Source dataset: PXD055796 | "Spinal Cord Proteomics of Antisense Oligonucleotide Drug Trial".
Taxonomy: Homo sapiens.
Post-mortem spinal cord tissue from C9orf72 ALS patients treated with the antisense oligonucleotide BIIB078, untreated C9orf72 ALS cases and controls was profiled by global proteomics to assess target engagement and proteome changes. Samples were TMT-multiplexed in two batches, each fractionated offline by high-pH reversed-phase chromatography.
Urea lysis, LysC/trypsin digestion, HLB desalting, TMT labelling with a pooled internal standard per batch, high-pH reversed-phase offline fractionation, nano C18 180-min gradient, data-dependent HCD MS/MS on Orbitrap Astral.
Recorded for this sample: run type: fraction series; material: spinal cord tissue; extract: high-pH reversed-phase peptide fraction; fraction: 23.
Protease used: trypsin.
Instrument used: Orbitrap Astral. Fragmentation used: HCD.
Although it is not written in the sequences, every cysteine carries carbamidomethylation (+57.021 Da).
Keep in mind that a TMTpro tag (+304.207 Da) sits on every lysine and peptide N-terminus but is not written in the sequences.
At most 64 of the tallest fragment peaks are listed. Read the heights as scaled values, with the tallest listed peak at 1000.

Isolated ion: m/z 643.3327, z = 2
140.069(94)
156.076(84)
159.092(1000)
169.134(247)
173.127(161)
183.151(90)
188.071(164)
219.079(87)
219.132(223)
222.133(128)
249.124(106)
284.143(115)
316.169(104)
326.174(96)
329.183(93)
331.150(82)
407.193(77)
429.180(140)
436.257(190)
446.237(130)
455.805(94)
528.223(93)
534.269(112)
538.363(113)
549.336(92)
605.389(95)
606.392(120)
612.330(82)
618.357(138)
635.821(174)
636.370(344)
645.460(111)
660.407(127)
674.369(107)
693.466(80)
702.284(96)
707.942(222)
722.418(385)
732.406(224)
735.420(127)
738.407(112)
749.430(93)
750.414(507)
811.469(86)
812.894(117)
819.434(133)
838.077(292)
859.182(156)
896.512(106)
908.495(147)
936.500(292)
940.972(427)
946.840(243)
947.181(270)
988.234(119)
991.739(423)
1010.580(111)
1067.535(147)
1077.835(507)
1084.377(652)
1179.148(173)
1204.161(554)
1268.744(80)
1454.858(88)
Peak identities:
219.13  y2
436.26  b1
549.34  b2
636.37  b3
750.41  b4
936.50  b5
1067.54  b6
618.36  b3-H2O
732.41  b4-H2O
722.42  a4
908.50  a5
159.09  immonium W
Best candidate: MLSNWMSI
Posterior probability: 99%
Other contenders: nothing close
Modified residues: only the fixed ones
Calculated mass: 1284.6531 Da
Precursor mass error: -1.8 ppm
Explained intensity: 30%
Cleavages seen: 6 of 7
Precursor neutral mass: 1284.651 Da
Specificity: one end was not made by the enzyme
Order not fixed by the main ion series: S7-I8